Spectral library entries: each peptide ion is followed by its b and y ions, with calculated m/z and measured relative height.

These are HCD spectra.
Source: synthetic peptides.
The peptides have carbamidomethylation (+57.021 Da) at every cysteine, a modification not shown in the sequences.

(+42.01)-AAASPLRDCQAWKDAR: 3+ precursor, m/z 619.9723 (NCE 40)
175.119	35	y1
181.095	3	y3^2+
185.092	62	b2
246.156	100	y2
256.129	21	b3
338.182	8	y5^2+
343.161	2	b4
355.203	4	b7^2+
361.183	9	y3
489.278	9	y4
675.357	9	y5
746.394	7	y6
758.378	16	y12^2+
801.894	12	y13^2+
837.412	9	y14^2+
872.931	4	y15^2+
1034.484	2	y8
1149.511	3	y9

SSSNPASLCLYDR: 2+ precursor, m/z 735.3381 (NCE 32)
175.071	17	b2
175.119	24	y1
262.103	2	b3
290.146	7	y2
376.146	5	b4
453.209	11	y3
473.199	1	b5
544.236	2	b6
547.769	33	y9^2+
566.293	10	y4
631.268	1	b7
726.324	32	y5
839.408	23	y6
926.440	50	y7
997.477	24	y8
1094.530	100	y9
1208.573	7	y10
1295.605	3	y11

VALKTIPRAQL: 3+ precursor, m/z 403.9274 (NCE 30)
132.102	19	y1
171.113	34	b2
284.197	4	b3
292.679	5	y5^2+
412.292	7	b4
440.292	3	b8^2+
463.793	15	y8^2+
475.811	3	b9^2+
487.299	5	y4
513.340	16	b5
520.335	4	y9^2+
539.840	18	b10^2+
555.853	11	y10^2+
584.352	100	y5
626.424	2	b6
697.436	13	y6
798.483	40	y7
926.578	9	y8

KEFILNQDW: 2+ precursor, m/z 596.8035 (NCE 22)
205.097	74	y1
258.145	5	b2
320.124	34	y2
373.216	1	b6^2+
405.213	13	b3
437.245	2	b7^2+
448.183	14	y3
518.297	45	b4
562.226	32	y4
631.381	57	b5
675.310	25	y5
745.424	14	b6
788.394	7	y6
873.483	30	b7
935.462	4	y7
988.510	100	b8

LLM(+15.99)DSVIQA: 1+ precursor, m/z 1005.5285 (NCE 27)
218.114	6	y2
227.175	4	b2
331.198	7	y3
374.211	14	b3
430.266	1	y4
489.238	36	b4
576.270	40	b5
632.325	1	y6
675.338	100	b6
779.360	5	y7
788.422	49	b7
916.481	18	b8

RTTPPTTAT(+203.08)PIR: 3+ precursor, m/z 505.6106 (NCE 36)
175.119	100	y1
193.132	15	y3^2+
228.632	2	b4^2+
258.156	8	b2
288.203	6	y2
359.204	44	b3
385.256	73	y3
456.257	4	b4
654.357	34	b6
755.405	9	b7
826.442	16	b8
1156.621	8	y9

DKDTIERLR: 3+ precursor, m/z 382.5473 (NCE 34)
175.119	17	y1
222.656	9	y3^2+
244.129	2	b2
287.177	2	y4^2+
288.203	5	y2
343.719	6	y5^2+
359.156	1	b3
394.243	54	y6^2+
451.756	100	y7^2+
515.804	5	y8^2+
573.347	1	y4

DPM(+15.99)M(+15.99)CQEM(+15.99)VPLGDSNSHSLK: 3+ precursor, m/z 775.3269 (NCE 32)
147.113	6	y1
213.087	6	b2
347.229	7	y3
360.122	7	b3
472.725	3	y9^2+
484.288	8	y4
507.158	10	b4
529.267	7	y10^2+
571.320	4	y5
577.794	47	y11^2+
667.188	10	b5
685.363	4	y6
772.395	14	y7
795.247	17	b6
887.422	10	y8
924.290	30	b7
944.443	53	y9
1057.527	24	y10
1071.325	23	b8
1154.580	100	y11
1170.393	8	b9
1253.648	5	y12

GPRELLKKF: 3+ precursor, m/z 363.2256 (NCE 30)
155.081	6	b2
156.095	5	b3^2+
166.086	33	y1
220.616	12	b4^2+
268.184	14	y4^2+
277.158	35	b5^2+
294.181	100	y2
311.183	33	b3
324.726	15	y5^2+
397.748	6	b7^2+
422.276	74	y3
440.225	93	b4
461.795	22	b8^2+
467.298	15	y7^2+
515.824	7	y8^2+
535.360	29	y4
553.309	99	b5
666.393	49	b6
794.488	46	b7

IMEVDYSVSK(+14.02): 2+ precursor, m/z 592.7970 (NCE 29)
245.132	27	b2
248.160	6	y2
347.229	3	y3
374.174	14	b3
434.261	9	y4
536.255	4	y9^2+
597.324	17	y5
712.351	28	y6
811.420	38	y7
940.462	100	y8
1071.503	30	y9

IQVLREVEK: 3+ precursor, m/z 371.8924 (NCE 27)
147.113	35	y1
242.150	15	b2
276.155	10	y2
330.687	3	y5^2+
341.218	3	b3
375.224	5	y3
387.229	14	y6^2+
436.764	100	y7^2+
500.793	88	y8^2+
504.266	3	y4
660.367	6	y5
773.452	18	y6
872.520	5	y7

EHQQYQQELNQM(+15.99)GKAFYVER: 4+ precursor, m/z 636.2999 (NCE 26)
175.119	6	y1
262.117	3	b4^2+
267.109	11	b2
283.650	2	y4^2+
304.162	5	y2
343.648	15	b5^2+
395.167	15	b3
403.230	11	y3
407.678	21	b6^2+
453.556	3	y11^3+
471.707	15	b7^2+
485.261	5	y8^2+
491.250	4	y12^3+
523.226	51	b4
536.228	18	b8^2+
558.779	9	y9^2+
566.293	16	y4
576.951	3	y14^3+
592.770	4	b9^2+
619.637	3	y15^3+
622.808	15	y10^2+
679.830	75	y11^2+
686.289	45	b5
713.362	11	y5
736.372	100	y12^2+
784.399	15	y6
800.893	76	y13^2+
814.348	29	b6
864.922	60	y14^2+
928.952	5	y15^2+
942.406	7	b7
969.515	8	y8
1071.449	8	b8
1116.551	3	y9

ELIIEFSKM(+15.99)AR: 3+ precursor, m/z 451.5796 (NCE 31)
175.119	7	y1
243.134	45	b2
246.156	7	y2
261.147	4	y4^2+
304.663	12	y5^2+
356.218	8	b3
378.197	57	y6^2+
393.191	15	y3
442.718	67	y7^2+
499.260	100	y8^2+
521.286	16	y4
555.802	26	y9^2+
608.318	43	y5
612.344	1	y10^2+
755.387	53	y6
884.429	38	y7
997.514	4	y8